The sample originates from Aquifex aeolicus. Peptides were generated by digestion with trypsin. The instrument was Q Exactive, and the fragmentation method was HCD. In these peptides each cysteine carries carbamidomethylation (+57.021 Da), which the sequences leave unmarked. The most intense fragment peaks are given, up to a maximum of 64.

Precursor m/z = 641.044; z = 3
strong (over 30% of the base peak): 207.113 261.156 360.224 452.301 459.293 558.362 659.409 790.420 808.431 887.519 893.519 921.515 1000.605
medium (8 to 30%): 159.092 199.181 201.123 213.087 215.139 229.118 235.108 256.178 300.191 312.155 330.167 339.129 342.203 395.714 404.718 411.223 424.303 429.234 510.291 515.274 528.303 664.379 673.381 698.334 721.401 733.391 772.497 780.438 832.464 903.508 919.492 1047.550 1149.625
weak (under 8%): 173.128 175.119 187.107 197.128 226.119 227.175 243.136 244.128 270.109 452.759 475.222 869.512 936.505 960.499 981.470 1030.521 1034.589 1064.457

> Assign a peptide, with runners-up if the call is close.
RVPVPDGSLIDLTVVVNK
Probability correct: 99%
Alternative assignments: none in contention

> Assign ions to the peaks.
m/z 173.128: int SL-CO
m/z 197.128: int VP
m/z 199.181: int LI-CO
m/z 201.123: int SL
m/z 213.087: int PD
m/z 215.139: int LT
m/z 227.175: int LI
m/z 229.118: int ID
m/z 244.128: y2-NH3
m/z 256.178: b2
m/z 261.156: y2
m/z 270.109: int PDG
m/z 300.191: int TVV
m/z 312.155: int VPD
m/z 330.167: int DLT
m/z 342.203: int LID
m/z 360.224: y3
m/z 395.714: b8-H2O²⁺
m/z 404.718: b8²⁺
m/z 424.303: a4
m/z 429.234: int SLID
m/z 452.301: b4
m/z 459.293: y4
m/z 558.362: y5
m/z 659.409: y6
m/z 664.379: b6
m/z 673.381: b13-H2O²⁺
m/z 721.401: b7
m/z 772.497: y7
m/z 780.438: a8
m/z 790.420: b8-H2O
m/z 808.431: b8
m/z 869.512: y8-H2O
m/z 887.519: y8
m/z 893.519: a9
m/z 903.508: b9-H2O
m/z 921.515: b9
m/z 1000.605: y9
m/z 1149.625: b11

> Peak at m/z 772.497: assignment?
That peak, m/z 772.497, is y7: the last 7 residues (LTVVVNK), charge 1+.

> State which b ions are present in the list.
b2, b4, b6, b7, b8, b9 and b11.